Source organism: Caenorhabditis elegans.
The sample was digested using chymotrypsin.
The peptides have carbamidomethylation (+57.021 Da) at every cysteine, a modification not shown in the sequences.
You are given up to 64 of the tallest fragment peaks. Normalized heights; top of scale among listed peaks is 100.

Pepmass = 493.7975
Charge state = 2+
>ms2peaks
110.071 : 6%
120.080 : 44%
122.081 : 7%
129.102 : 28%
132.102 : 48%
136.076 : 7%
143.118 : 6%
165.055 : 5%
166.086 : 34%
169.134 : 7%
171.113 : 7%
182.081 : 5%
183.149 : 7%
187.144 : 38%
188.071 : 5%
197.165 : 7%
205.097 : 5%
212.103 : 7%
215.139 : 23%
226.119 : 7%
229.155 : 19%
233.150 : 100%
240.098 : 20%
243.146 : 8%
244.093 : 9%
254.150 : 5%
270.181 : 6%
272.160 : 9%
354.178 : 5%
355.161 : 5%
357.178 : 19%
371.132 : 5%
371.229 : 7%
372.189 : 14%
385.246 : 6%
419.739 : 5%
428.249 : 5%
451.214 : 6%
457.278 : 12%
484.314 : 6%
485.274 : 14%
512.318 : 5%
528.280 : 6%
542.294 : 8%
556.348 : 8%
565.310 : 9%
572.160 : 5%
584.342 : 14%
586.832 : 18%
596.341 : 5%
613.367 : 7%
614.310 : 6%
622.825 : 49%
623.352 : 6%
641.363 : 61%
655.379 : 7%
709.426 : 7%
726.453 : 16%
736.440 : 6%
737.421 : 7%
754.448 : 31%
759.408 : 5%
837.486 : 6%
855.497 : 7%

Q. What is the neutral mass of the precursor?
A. The neutral mass is 985.580 Da, from (m/z − 1.00728) × 2.

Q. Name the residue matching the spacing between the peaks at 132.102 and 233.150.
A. Here the gap is 101.048, a match for threonine (T) with its residue mass of 101.048.

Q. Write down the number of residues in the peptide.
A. Residue count: 9.

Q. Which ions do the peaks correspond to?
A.
y1: 132.102
GI-CO internal: 143.118
GI internal: 171.113
y2-H2O: 215.139
b2-NH3: 226.119
y2: 233.150
b2: 243.146
NE internal: 244.093
GIT-H2O internal: 254.150
IVG internal: 270.181
GIT internal: 272.160
b3-H2O: 354.178
b3-NH3: 355.161
NEI internal: 357.178
VGIT internal: 371.229
b3: 372.189
y4-H2O: 385.246
b8-NH3++: 419.739
b8++: 428.249
a4: 457.278
y5-H2O: 484.314
b4: 485.274
a5: 556.348
b5: 584.342
a6: 613.367
b6-H2O: 623.352
b6: 641.363
a7: 726.453
b7-H2O: 736.440
b7-NH3: 737.421
b7: 754.448
b8-H2O: 837.486
b8: 855.497

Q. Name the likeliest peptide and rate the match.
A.
#1 KNEIVGITI, secure, 99%